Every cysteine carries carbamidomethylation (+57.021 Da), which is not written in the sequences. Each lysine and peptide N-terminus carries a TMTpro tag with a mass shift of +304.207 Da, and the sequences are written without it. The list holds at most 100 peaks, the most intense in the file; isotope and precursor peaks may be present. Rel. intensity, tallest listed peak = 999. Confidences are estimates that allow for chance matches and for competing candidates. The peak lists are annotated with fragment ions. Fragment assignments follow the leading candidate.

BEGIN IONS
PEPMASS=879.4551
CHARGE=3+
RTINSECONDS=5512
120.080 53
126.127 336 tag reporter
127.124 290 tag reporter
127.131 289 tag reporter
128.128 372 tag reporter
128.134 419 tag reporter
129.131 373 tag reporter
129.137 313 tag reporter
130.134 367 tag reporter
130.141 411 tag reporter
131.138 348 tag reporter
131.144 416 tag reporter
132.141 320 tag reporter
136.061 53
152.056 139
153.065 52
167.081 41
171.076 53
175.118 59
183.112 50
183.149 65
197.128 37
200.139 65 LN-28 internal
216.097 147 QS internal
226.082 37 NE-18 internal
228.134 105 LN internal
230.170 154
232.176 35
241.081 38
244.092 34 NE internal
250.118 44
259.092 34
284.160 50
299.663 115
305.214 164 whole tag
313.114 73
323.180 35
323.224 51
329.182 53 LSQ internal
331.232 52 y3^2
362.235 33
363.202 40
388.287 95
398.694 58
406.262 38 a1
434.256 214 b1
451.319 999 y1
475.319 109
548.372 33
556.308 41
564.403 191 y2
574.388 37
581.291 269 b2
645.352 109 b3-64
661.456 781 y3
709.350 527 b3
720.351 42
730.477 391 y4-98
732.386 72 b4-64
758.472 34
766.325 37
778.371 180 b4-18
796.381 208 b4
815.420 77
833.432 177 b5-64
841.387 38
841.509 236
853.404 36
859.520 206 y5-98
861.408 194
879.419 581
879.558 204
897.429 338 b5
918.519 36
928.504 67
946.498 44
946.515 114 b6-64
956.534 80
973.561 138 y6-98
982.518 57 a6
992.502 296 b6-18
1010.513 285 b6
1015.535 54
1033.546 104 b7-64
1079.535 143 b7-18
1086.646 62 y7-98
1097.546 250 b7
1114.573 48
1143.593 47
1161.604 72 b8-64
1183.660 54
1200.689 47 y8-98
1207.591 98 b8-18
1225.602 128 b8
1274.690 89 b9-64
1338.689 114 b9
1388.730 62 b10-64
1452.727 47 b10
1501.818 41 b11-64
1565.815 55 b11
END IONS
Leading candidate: EM[+15.9949]QSTLSQLNLNES[+79.9663]PIK, probability 99%
Monoisotopic mass: 2635.3425 Da | Bond coverage: 14 of 16 | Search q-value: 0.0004 | Source protein: BRCA1-A complex subunit RAP80 (Uimc1, Q5U5Q9) | Location: 676-692

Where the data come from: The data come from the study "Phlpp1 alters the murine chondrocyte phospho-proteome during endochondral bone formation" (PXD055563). The sample material stems from Mus musculus. Sample conditions: material: chondrocytes; extract: phosphopeptide enriched (Fe-NTA); fraction: 07. enzyme=trypsin. Measured on Orbitrap Fusion Lumos.